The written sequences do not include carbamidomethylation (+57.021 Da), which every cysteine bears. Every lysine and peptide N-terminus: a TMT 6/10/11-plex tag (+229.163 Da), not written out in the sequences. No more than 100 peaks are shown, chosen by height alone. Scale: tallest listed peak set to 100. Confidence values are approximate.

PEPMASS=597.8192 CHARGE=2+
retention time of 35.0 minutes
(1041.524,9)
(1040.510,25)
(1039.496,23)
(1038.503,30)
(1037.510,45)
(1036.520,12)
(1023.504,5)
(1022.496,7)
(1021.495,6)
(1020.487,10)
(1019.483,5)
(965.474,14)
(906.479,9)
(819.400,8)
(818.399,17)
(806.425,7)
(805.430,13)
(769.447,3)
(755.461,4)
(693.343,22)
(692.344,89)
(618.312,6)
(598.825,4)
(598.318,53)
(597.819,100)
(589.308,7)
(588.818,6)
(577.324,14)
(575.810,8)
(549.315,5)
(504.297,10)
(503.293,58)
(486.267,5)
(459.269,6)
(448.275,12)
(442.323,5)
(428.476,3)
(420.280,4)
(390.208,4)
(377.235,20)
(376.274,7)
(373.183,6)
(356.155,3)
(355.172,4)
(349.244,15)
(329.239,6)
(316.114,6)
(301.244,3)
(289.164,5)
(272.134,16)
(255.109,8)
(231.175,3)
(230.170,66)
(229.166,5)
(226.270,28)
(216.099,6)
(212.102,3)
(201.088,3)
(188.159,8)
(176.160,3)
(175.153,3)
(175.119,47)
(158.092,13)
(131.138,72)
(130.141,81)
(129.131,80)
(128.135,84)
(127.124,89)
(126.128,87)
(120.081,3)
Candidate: FAEDLTNR
Confidence: firm
PTMs: only the fixed ones | Formula: C49[13C]4H84N13[15N]O17 | Monoisotopic mass: 1193.6243 Da | Bond coverage: 7 of 7 | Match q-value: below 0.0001 | Source protein: WASH complex subunit 4 (WASHC4, Q2M389) | Location: 429-436 | Taxon: Homo sapiens | Order not shown by the fragments: none
Assigned peaks: 120.081: imm. F, 126.128: reporter ion, 127.124: reporter ion, 128.135: reporter ion, 129.131: reporter ion, 130.141: reporter ion, 131.138: reporter ion, 158.092: y1-NH3, 175.119: y1, 201.088: int. AE, 216.099: int. TN, 230.170: intact tag, 231.175: intact tag M+1, 272.134: y2-NH3, 289.164: y2, 316.114: int. AED, 349.244: a1, 373.183: y3-NH3, 377.235: b1, 390.208: y3, 420.280: a2, 448.275: b2, 486.267: y4-NH3, 503.293: y4, 504.297: y4 M+1, 549.315: a3, 577.324: b3, 588.818: precursor-H2O++, 589.308: precursor-NH3++, 597.819: precursor++, 598.318: precursor++ M+1, 598.825: precursor++ M+2, 618.312: y5, 692.344: b4, 693.343: b4 M+1, 805.430: b5, 818.399: y7, 819.400: y7 M+1, 906.479: b6

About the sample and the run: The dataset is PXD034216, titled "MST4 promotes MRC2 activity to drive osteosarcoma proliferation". Derived from Homo sapiens. Sample conditions: strain: SaOS-2; material: osteosarcoma cells; tmt mix: MST4 overexpression and empty vector control, three replicates each. Digestion enzyme: trypsin. Acquisition: HCD on Orbitrap Fusion.